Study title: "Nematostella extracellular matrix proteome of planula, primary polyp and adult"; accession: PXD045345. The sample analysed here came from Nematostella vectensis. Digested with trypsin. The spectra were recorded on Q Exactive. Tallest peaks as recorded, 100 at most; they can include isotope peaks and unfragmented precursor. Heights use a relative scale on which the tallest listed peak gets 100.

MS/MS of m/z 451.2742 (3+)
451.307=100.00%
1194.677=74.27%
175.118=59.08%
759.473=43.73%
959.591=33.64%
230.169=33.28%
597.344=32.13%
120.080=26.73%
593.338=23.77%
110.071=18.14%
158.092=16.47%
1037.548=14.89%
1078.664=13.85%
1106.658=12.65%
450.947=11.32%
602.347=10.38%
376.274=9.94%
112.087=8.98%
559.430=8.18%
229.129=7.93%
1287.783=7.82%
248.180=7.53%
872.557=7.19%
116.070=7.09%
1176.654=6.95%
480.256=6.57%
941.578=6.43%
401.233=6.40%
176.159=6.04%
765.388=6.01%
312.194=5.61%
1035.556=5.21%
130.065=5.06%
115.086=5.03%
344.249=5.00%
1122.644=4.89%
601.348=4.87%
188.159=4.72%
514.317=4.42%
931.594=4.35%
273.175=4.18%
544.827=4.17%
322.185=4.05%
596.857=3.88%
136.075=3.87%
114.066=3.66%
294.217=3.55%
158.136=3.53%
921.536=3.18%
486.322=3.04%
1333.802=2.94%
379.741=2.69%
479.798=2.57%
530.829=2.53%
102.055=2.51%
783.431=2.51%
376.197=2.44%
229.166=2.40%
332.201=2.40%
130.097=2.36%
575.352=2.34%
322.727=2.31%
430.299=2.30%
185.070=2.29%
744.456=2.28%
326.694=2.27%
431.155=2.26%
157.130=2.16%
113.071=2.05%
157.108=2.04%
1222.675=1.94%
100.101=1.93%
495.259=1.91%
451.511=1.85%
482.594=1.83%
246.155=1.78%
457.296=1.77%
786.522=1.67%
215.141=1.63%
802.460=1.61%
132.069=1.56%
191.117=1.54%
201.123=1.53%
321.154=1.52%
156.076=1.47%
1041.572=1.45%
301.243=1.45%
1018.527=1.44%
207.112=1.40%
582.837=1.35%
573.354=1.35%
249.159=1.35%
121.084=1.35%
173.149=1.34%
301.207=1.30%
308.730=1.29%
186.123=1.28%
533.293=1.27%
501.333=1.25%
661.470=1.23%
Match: (tmt)-K(tmt)GDISFAR
Match confidence: near certain
Elemental formula: C55[13C]8H104N14[15N]2O16
Precursor mass error: -1.3 ppm
Share of listed intensity explained: 42%
Protein match: BRICHOS domain-containing protein (NEMVEDRAFT_v1g237935, A7RFU6)
Position in protein: 346-353
Taxon: Nematostella vectensis
Matched peaks:
y1: 175.118
y2: 246.155
y4: 480.256
y5: 593.338
y7: 765.388
b1 2+: 294.217
b2 2+: 322.727
b3: 759.473
b4: 872.557
b5: 959.591
b6: 1106.658
y1-H2O: 157.108
y1-NH3: 158.092
y2-NH3: 229.129
y3-NH3: 376.197
b5-H2O: 941.578
b6-H2O 2+: 544.827
a1: 559.430
a5: 931.594
a6: 1078.664
immonium R-NH3: 112.087
immonium F: 120.080
intact tag: 230.169
immonium F isotope: 121.084